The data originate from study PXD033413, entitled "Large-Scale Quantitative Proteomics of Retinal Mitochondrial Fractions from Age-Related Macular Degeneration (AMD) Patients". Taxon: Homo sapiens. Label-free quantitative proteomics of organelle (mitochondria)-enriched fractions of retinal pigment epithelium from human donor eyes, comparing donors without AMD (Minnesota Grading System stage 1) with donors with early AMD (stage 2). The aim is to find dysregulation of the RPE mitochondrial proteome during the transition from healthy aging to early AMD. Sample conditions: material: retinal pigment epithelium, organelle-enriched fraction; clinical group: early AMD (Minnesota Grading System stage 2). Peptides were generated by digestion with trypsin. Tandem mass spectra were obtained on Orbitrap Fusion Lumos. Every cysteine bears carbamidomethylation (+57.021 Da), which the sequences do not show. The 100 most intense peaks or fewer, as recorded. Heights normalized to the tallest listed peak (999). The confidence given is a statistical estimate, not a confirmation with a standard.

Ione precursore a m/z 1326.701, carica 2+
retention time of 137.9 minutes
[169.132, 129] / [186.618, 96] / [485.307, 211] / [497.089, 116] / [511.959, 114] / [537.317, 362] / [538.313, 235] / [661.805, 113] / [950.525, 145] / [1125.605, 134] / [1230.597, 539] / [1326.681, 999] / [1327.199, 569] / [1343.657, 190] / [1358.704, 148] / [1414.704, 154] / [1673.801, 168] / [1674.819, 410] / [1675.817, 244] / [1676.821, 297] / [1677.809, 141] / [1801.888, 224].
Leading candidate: KSVGLPVAVQCVALPWQEELCLR (0.90)
Mods: only the fixed ones
Explained intensity: 26%
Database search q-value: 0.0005
From protein: Fatty-acid amide hydrolase 1 (FAAH, O00519)
Location: 541-563
Organism: Homo sapiens
Observed mass: 2651.387 Da
Stretches of unproven order: K1-L5, P6-V9, C11-V12, P15-R23
Interpreted peaks: 485.307 is b(5); 1230.597 is y(9); 1343.657 is y(10); 1414.704 is y(11); 1673.801 is y(13); 1801.888 is y(14)